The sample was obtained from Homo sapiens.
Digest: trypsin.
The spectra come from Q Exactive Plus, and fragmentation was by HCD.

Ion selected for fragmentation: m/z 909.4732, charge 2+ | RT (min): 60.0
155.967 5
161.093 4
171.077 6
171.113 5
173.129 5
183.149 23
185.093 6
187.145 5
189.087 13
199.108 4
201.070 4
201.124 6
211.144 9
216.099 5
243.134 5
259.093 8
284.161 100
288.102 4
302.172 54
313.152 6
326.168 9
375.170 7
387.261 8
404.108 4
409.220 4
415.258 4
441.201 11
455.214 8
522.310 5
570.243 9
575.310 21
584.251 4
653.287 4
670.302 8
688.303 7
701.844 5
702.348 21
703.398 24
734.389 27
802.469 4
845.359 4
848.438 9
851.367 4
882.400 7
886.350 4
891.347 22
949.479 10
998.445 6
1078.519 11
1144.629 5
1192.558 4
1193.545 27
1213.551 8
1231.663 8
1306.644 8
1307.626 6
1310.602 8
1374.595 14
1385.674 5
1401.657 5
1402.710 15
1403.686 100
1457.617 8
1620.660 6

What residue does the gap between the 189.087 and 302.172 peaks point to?
That is a gap of 113.085, so it matches leucine or isoleucine (L/I) (residue mass 113.084).

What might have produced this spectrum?
TSLLPIDETNPDLEEK(+4.03)
Confidence: 0.99

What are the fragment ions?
[(409.220, "y3"), (522.310, "y4"), (734.389, "y6"), (848.438, "y7"), (949.479, "y8"), (1078.519, "y9"), (1193.545, "y10"), (1306.644, "y11"), (1403.686, "y12"), (702.348, "y12 2+"), (189.087, "b2"), (302.172, "b3"), (415.258, "b4"), (1385.674, "y12-H2O"), (171.077, "b2-H2O"), (284.161, "b3-H2O"), (161.093, "a2"), (387.261, "a4"), (173.129, "int(SL-CO)"), (183.149, "int(LP-CO)"), (201.124, "int(SL)"), (211.144, "int(LP)"), (216.099, "int(TN)"), (243.134, "int(LE)"), (259.093, "int(EE)"), (313.152, "int(TNP)"), (455.214, "int(PIDE)"), (670.302, "int(PIDETN)")]

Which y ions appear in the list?
y3, y4, y6, y7, y8, y9, y10, y11 and y12.

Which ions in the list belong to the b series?
b2, b3 and b4.